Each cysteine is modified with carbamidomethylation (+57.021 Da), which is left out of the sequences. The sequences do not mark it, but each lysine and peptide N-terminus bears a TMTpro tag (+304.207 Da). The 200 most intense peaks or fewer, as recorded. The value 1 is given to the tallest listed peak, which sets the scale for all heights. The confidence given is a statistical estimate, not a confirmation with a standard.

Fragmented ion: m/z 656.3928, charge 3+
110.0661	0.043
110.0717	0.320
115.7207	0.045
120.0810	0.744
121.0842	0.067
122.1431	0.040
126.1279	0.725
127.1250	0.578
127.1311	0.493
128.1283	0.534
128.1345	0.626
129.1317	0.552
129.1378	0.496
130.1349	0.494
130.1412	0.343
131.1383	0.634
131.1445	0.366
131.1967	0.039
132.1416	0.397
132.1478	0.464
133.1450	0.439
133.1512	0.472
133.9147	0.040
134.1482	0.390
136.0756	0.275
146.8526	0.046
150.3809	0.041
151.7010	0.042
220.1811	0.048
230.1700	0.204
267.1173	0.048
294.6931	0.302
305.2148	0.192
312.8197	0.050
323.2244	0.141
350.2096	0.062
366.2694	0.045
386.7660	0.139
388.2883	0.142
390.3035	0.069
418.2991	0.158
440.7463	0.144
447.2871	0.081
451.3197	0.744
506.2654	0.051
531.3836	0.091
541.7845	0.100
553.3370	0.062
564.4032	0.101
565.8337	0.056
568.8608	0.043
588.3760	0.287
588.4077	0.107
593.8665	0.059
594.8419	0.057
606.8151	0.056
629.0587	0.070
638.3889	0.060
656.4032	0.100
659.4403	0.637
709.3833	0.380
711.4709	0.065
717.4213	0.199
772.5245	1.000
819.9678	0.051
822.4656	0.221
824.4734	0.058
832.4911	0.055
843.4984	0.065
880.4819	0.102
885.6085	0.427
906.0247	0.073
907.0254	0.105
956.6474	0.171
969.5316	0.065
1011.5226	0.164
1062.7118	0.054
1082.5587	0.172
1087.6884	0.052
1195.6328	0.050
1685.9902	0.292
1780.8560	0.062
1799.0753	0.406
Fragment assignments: 451.32 = y1 +K; 588.38 = y2 +H; 294.69 = y2^2; 717.42 = y3 +E; 880.48 = y4 +Y; 440.75 = y4^2; 1011.52 = y5 +M; 506.27 = y5^2; 1082.56 = y6 +A; 541.78 = y6^2; 1195.63 = y7 +I; 418.30 = b1 +I; 531.38 = b2 +L; 588.41 = b3 +G; 659.44 = b4 +A; 772.52 = b5 +L; 885.61 = b6 +I; 956.65 = b7 +A; 1087.69 = b8 +M; 350.21 = y3-H2O^2; 390.30 = a1; 110.07 = immonium H; 136.08 = immonium Y; 305.21 = intact tag; 126.13 = reporter ion; 127.13 = reporter ion; 127.13 = reporter ion; 128.13 = reporter ion; 128.13 = reporter ion; 129.13 = reporter ion; 129.14 = reporter ion; 130.13 = reporter ion; 130.14 = reporter ion; 131.14 = reporter ion; 131.14 = reporter ion; 132.14 = reporter ion; 132.15 = reporter ion; 133.15 = reporter ion; 133.15 = reporter ion; 134.15 = reporter ion
Best match: ILGALIAMYEHK
Estimated probability: 99%
Also possible: none close
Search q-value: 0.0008; Protein: Glucose-6-phosphate isomerase (GPI, A0A9F2WK37); Residues: 459-470; Species: Python bivittatus; Stretches of unproven order: none

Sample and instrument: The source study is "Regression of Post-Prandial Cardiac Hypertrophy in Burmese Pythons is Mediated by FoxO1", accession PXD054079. The sample comes from Python bivittatus. Sample conditions: material: heart ventricle tissue; mixed: pooled feeding timepoints (TMT multiplex). The enzyme used for digestion was trypsin. These spectra were measured on Q Exactive HF-X. Multiply charged fragments may be listed at their singly charged m/z, since the data were charge-deconvoluted.